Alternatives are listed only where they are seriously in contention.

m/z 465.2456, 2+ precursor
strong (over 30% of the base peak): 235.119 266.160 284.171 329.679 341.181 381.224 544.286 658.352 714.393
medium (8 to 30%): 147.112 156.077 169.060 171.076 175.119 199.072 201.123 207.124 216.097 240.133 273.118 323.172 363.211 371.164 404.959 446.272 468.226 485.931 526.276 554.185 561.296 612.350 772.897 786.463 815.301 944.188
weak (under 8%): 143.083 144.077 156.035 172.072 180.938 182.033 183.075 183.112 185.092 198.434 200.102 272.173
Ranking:
- TNGIYPHK (confidence 99%)
Modified residues: none | Chemical formula: C42H64N12O12 | Calculated mass: 928.4767 Da | Error: -0.0 ppm | Explained intensity: 41% | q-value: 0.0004 | Protein's organism: Homo sapiens | Observed mass: 928.477 Da | Order not shown by the fragments: T1-N2
Explained peaks: 381.224 (y3); 714.393 (y6); 284.171 (y2); 544.286 (y4); 266.160 (y2-H2O); 273.118 (b3); 216.097 (b2); 526.276 (y4-H2O); 363.211 (y3-H2O); 147.112 (y1); 199.072 (b2-NH3)

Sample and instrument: The material is from Homo sapiens. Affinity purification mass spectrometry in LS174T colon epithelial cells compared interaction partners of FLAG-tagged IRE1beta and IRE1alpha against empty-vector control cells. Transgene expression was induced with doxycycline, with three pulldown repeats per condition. Conditions of this sample: strain: LS174T; material: colon epithelial cell line. Enzymatic digestion was performed using trypsin. Mass spectrometer: Q Exactive. Where isotope peaks gave a fragment's charge, it was converted to its singly charged m/z.